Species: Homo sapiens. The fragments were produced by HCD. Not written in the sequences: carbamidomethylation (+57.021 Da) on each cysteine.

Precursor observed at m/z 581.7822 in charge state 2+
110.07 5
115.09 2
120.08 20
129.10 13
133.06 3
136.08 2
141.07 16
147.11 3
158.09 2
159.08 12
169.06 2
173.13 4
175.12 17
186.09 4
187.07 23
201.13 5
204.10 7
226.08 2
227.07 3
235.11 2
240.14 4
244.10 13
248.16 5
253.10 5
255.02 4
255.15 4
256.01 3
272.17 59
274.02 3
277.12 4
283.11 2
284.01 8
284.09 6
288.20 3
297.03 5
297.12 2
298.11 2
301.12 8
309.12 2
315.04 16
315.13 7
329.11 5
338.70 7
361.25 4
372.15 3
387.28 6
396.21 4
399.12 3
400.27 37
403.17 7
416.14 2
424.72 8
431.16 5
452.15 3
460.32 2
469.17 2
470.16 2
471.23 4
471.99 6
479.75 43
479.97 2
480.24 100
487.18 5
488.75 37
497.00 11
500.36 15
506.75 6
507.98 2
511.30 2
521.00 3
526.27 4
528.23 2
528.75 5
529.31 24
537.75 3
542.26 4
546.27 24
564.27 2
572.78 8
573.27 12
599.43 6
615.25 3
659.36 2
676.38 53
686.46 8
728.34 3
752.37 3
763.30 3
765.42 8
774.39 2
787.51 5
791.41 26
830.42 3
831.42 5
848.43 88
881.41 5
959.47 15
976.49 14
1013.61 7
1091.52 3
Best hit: ADQGDFEKPR [firm, 99%]
PTMs: none | Elemental formula: C49H75N15O18 | Theoretical neutral mass: 1161.5415 Da | Precursor error: +7.2 ppm | Source protein: Epidermal growth factor receptor kinase substrate 8 (EPS8, Q12929) | Protein positions: 241-250 | Protein's organism: Homo sapiens | Measured neutral mass: 1161.550 Da
Fragment ions: 120.08: F immonium; 158.09: y(1)-NH3; 159.08: a(2); 169.06: b(2)-H2O; 175.12: y(1); 186.09: QG internal; 187.07: b(2); 244.10: DQ internal; 255.15: y(2)-NH3; 272.17: y(2); 277.12: FE internal; 297.12: b(3)-H2O; 298.11: b(3)-NH3; 301.12: DQG internal; 315.13: b(3); 338.70: y(5)^2; 372.15: b(4); 396.21: y(6)^2; 400.27: y(3); 416.14: DQGD internal; 424.72: y(7)^2; 469.17: b(5)-H2O; 470.16: b(5)-NH3; 479.75: y(8)-H2O^2; 480.24: y(8)-NH3^2; 487.18: b(5); 488.75: y(8)^2; 511.30: y(4)-H2O; 529.31: y(4); 537.75: y(9)-NH3^2; 546.27: y(9)^2; 572.78: precursor-H2O^2; 573.27: precursor-NH3^2; 659.36: y(5)-NH3; 676.38: y(5); 763.30: b(7); 774.39: y(6)-NH3; 791.41: y(6); 830.42: y(7)-H2O; 831.42: y(7)-NH3; 848.43: y(7); 959.47: y(8)-NH3; 976.49: y(8); 1091.52: y(9)